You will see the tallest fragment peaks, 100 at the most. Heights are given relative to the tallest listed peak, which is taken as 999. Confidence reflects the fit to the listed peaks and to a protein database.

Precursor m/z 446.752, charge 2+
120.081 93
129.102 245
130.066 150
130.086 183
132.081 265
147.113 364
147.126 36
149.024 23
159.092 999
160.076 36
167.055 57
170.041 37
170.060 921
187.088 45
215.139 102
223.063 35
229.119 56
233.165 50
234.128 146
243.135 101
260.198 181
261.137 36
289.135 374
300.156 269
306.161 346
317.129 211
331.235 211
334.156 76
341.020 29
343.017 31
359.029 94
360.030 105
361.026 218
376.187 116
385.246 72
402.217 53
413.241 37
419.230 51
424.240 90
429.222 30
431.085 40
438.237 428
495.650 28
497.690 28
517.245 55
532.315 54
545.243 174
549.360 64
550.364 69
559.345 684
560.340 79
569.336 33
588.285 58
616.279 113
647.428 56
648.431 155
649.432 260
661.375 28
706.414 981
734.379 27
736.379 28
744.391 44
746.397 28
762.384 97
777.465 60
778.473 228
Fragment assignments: imm. F 120.081, y1-H2O 129.102, y1-NH3 130.086, y1 147.113, imm. W 159.092, internal ID 229.119, y2 260.198, internal IDA 300.156, a2 306.161, y3 331.235, b2 334.156, internal FID 376.187, internal IDAI 413.241, precursor-NH3++ 438.237, y5 559.345, y6 706.414
Assignment: WFIDAIK
Chance of being right: 99%
Modifications: none; Calculated monoisotopic mass: 891.4854 Da; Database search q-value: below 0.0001; Protein match: RNA polymerase, sigma 54 subunit, RpoN (Celly_1832, F0RC21); Residues: 334-340; Species: Cellulophaga lytica; Precursor neutral mass: 891.489 Da; Order not fixed by the main ion series: I3-D4

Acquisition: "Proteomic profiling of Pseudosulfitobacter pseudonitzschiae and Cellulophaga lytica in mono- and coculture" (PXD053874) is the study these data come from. The study's record names Cellulophaga lytica and Pseudosulfitobacter pseudonitzschiae. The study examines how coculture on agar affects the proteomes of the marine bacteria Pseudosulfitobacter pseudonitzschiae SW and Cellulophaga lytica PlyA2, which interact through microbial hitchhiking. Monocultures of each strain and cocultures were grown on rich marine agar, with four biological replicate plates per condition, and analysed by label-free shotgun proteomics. Sample details: material: cells from agar colonies; medium: RMAR agar (1.2% agar). Cleavage enzyme: trypsin. Note that the data were acquired on Orbitrap Exploris 480 with HCD fragmentation.